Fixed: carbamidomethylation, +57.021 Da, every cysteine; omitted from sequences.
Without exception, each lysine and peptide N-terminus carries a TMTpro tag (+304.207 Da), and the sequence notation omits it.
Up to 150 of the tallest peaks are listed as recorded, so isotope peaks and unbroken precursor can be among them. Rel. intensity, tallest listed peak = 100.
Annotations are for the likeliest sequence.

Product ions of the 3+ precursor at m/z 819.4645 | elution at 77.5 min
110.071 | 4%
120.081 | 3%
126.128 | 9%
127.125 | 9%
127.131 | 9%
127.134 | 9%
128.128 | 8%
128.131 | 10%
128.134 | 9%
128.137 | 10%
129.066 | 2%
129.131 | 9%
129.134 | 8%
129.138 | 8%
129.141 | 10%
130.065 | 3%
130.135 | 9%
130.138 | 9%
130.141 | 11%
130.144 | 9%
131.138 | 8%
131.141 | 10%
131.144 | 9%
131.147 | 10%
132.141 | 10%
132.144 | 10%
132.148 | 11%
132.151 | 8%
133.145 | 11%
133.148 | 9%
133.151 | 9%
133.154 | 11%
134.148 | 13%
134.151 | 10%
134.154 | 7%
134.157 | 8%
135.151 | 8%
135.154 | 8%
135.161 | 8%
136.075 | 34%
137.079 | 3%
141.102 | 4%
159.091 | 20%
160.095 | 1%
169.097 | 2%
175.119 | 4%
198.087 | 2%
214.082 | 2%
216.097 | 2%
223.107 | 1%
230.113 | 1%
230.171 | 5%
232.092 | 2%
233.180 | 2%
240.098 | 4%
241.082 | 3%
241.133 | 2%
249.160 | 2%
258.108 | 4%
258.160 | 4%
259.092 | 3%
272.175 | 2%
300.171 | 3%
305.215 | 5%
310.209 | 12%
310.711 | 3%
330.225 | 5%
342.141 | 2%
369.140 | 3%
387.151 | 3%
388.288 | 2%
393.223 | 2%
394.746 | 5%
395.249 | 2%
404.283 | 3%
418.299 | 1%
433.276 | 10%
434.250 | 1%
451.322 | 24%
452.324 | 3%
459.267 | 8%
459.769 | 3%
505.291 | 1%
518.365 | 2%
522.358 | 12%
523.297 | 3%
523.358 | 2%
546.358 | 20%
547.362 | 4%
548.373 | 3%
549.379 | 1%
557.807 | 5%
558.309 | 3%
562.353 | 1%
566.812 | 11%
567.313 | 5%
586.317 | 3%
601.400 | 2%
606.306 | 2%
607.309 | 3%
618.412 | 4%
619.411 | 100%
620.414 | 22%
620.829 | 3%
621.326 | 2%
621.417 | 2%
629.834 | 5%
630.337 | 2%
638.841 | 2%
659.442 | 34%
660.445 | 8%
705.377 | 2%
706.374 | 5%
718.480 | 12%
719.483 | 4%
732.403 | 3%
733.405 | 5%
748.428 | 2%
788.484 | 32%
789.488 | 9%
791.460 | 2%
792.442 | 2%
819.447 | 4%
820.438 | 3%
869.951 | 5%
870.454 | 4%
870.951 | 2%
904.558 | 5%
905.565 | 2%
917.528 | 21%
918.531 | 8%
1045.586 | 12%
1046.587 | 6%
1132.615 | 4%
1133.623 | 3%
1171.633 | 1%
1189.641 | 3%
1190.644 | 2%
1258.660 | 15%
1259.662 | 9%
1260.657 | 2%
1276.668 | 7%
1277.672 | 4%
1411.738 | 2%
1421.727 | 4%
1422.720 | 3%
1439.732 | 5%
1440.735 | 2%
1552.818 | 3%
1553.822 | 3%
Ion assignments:
- 451.322: y1
- 522.358: y2
- 619.411: y3
- 310.209: y3(2+)
- 718.480: y4
- 904.558: y5
- 433.276: b1
- 546.358: b2
- 659.442: b3
- 788.484: b4
- 917.528: b5
- 1045.586: b6
- 1132.615: b7
- 1189.641: b8
- 1276.668: b9
- 1439.732: b10
- 1552.818: b11
- 601.400: y3-H2O
- 1171.633: b8-H2O
- 1258.660: b9-H2O
- 1421.727: b10-H2O
- 518.365: a2
- 1411.738: a10
- 141.102: int PA-CO
- 169.097: int PA
- 198.087: int QS-H2O
- 214.082: int SGS-H2O
- 216.097: int QS
- 230.113: int EQ-CO
- 232.092: int SGS
- 240.098: int EQ-H2O
- 241.082: int EE-H2O
- 258.108: int EQ
- 259.092: int EE
- 272.175: int IW-CO
- 300.171: int IW
- 369.140: int EEQ-H2O
- 387.151: int EEQ
- 136.075: Imm-Y
- 159.091: Imm-W
- 305.215: cleaved tag
- 126.128: tag reporter
- 127.125: tag reporter
- 127.131: tag reporter
- 127.134: tag reporter
- 128.128: tag reporter
- 128.131: tag reporter
- 128.134: tag reporter
- 128.137: tag reporter
- 129.131: tag reporter
- 129.134: tag reporter
- 129.138: tag reporter
- 129.141: tag reporter
- 130.135: tag reporter
- 130.138: tag reporter
- 130.141: tag reporter
- 130.144: tag reporter
- 131.138: tag reporter
- 131.141: tag reporter
- 131.144: tag reporter
- 131.147: tag reporter
- 132.141: tag reporter
- 132.144: tag reporter
- 132.148: tag reporter
- 132.151: tag reporter
- 133.145: tag reporter
- 133.148: tag reporter
- 133.151: tag reporter
- 133.154: tag reporter
- 134.148: tag reporter
- 134.151: tag reporter
- 134.154: tag reporter
- 134.157: tag reporter
- 135.151: tag reporter
- 135.154: tag reporter
- 135.161: tag reporter
- 137.079: Imm-Y isotope
- 160.095: Imm-W isotope
- 310.711: y3(2+) isotope
- 452.324: y1 isotope
- 523.358: y2 isotope
- 547.362: b2 isotope
- 620.414: y3 isotope
- 621.417: y3 2nd isotope
- 660.445: b3 isotope
- 719.483: y4 isotope
- 789.488: b4 isotope
- 905.565: y5 isotope
- 918.531: b5 isotope
- 1046.587: b6 isotope
- 1133.623: b7 isotope
- 1190.644: b8 isotope
- 1259.662: b9-H2O isotope
- 1260.657: b9-H2O 2nd isotope
- 1277.672: b9 isotope
- 1422.720: b10-H2O isotope
- 1440.735: b10 isotope
- 1553.822: b11 isotope
Top hit: QIIEEQSGSYIWVPAK
How sure: secure
Modifications: only the fixed ones
Chemical formula: C101[13C]14H180N22[15N]4O32
Theoretical neutral mass: 2455.3608 Da
Mass error: +4.4 ppm
Intensity explained: 84%
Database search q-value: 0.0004
Source protein: Disks large homolog 1 (DLG1, Q12959)
Position in protein: 886-901
Order not fixed by the main ion series: none

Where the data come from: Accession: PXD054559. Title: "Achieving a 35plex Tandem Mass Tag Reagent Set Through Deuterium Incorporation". Sampled organism(s): Homo sapiens. The sample: material: cells. Cleavage enzyme: trypsin. Which fragmentation method? HCD.